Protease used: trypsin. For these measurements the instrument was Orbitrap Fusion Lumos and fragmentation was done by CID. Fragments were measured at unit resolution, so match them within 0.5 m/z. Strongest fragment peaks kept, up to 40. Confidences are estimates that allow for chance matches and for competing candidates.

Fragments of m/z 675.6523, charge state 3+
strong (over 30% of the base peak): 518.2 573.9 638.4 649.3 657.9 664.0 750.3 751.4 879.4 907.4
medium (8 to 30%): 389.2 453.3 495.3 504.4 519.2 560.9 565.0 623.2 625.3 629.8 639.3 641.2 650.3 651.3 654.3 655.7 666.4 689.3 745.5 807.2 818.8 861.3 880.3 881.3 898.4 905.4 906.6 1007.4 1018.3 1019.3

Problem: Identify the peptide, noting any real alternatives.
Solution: LVKEC(cam)C(cam)DLQETMETLR
Probability correct: 0.99
Other candidates: n/a

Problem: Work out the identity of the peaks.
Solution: [(389.2, "y3"), (453.3, "b7 2+"), (495.3, "y8-H2O 2+"), (504.4, "y8 2+"), (518.2, "y4"), (519.2, "y4 iso1"), (560.9, "y9 2+"), (573.9, "b9 2+"), (638.4, "b10 2+"), (649.3, "y5"), (650.3, "y5 iso1"), (750.3, "y6"), (751.4, "y6 iso1"), (818.8, "b13 2+"), (879.4, "y7"), (880.3, "y7 iso1"), (905.4, "b7"), (907.4, "y14 2+"), (1007.4, "y8"), (1018.3, "b8"), (1019.3, "b8 iso1")]

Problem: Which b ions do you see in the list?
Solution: b7, b8, b9, b10 and b13.

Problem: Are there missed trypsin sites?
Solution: 1 missed: after K3.

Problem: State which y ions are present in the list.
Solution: y3, y4, y5, y6, y7, y8, y9 and y14.